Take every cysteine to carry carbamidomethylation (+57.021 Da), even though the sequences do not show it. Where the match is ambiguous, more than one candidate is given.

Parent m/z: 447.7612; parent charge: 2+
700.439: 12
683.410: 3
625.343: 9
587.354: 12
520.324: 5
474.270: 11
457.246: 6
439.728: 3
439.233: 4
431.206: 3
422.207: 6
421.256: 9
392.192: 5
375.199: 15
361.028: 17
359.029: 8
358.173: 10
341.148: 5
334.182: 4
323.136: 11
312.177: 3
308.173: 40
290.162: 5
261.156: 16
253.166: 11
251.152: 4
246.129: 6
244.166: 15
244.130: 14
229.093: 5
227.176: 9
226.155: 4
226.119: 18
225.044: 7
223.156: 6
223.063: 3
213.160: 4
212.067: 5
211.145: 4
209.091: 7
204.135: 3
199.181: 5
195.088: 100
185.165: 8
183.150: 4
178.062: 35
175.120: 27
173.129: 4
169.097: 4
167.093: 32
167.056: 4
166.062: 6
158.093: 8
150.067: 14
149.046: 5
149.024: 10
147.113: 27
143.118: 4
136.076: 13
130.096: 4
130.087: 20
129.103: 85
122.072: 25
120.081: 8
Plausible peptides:
1) GHILVNNK [confident]
Molecular formula: C39H67N13O11 | Calculated mass: 893.5083 Da | Precursor mass error: -0.5 ppm | Intensity explained: 58% | Bond coverage: 6 of 7 | Neutral mass: 893.508 Da
Interpreted peaks: y(1) = 147.11, y(2) = 261.16, y(3) = 375.20, y(4) = 474.27, y(5) = 587.35, y(6) = 700.44, b(2) = 195.09, b(3) = 308.17, b(4) = 421.26, b(5) = 520.32, y(1)-H2O = 129.10, y(1)-NH3 = 130.09, y(2)-NH3 = 244.13, y(3)-NH3 = 358.17, y(4)-NH3 = 457.25, y(6)-NH3 = 683.41, b(3)-H2O = 290.16, a(2) = 167.09, LV-CO internal = 185.17, IL-CO internal = 199.18, LV internal = 213.16, HI-CO internal = 223.16, IL internal = 227.18, NN internal = 229.09, HI internal = 251.15

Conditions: Sample details: organism: Clostridium kluyveri-dominated enrichment culture; material: cell pellet; medium: mineral medium. The sample was digested using trypsin. Spectra were recorded on Q Exactive using HCD fragmentation.